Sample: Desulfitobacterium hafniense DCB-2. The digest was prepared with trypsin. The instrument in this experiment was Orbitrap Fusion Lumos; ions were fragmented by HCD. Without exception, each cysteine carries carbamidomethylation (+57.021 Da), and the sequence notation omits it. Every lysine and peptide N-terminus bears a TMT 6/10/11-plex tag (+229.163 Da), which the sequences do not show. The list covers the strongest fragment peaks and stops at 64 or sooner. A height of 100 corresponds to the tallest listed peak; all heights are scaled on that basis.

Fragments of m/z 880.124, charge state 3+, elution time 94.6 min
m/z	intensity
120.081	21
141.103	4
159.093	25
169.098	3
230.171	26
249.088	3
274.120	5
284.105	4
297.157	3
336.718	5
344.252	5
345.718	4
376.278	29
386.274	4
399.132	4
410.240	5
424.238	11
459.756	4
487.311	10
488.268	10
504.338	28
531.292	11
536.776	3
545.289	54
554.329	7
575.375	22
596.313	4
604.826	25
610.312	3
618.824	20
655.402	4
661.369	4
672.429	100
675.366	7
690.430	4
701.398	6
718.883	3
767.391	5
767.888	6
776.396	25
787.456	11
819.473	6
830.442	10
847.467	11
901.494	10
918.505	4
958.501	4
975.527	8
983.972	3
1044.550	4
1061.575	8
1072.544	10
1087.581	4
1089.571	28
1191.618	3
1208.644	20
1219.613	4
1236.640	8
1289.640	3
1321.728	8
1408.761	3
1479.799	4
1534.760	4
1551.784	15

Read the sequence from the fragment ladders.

Precursor m/z 880.124, charge 3+, neutral mass 2637.350 Da.

The y-ion series, read from the C-terminus, with a start of 19.018 (water plus a proton):
y1 376.278: +357.260 = K(+229.16)
y2 504.338: +128.060 = Q
y3 575.375: +71.037 = A
y4 672.429: +97.054 = P
y5 787.456: +115.027 = D
y6 901.494: +114.038 = N
y7 1087.581: +186.087 = W
y9 1289.640: +202.059 = possibly A + M, or D + S (order not shown)
MH+ - last y ion: 1348.72 = an open gap

b ladder as read from the N-terminus, with a proton (1.007) as the base:
b1 386.274: +385.267 = R with the terminal +229.16
b? 847.467: +461.193 = an open gap
b? 918.505: +71.038 = A
b? 975.527: +57.022 = G
b? 1089.571: +114.044 = N
b? 1236.640: +147.069 = F
b? 1551.784: +315.144 = an open gap

Given the precursor mass, the b ion at 1236.640 and the y ion at 1289.640 break bonds that are 113.08 apart: L/I

Result: R<461.193>AGNFL<202.059>WNDPAQK, incomplete where a mass is shown. Read L as L or I.

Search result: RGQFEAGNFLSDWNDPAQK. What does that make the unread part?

461.193 = GQFE (calculated 461.191)
202.059 = SD (calculated 202.059)
Calculated mass 2637.334 Da; observed 2637.350 Da.

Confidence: near certain, 99%
Interpreted peaks:
120.081  imm. F
141.103  int PA-CO
159.093  imm. W
169.098  int PA
230.171  intact tag
297.157  int PAQ
336.718  y(4)++
376.278  y(1)
386.274  b(1)
424.238  b(5)++
459.756  b(6)++
487.311  y(2)-NH3
488.268  b(7)++
504.338  y(2)
536.776  b(8)-NH3++
545.289  b(8)++
554.329  b(3)-NH3
575.375  y(3)
610.312  b(9)-NH3++
618.824  b(9)++
655.402  y(4)-NH3
672.429  y(4)
675.366  b(10)++
701.398  b(4)-NH3
718.883  b(11)++
767.391  b(12)-H2O++
767.888  b(12)-NH3++
776.396  b(12)++
787.456  y(5)
819.473  a(5)
830.442  b(5)-NH3
847.467  b(5)
901.494  y(6)
918.505  b(6)
958.501  b(7)-NH3
975.527  b(7)
983.972  b(15)++
1061.575  a(8)
1072.544  b(8)-NH3
1087.581  y(7)
1089.571  b(8)
1208.644  a(9)
1219.613  b(9)-NH3
1236.640  b(9)
1289.640  y(9)
1534.760  b(12)-NH3
1551.784  b(12)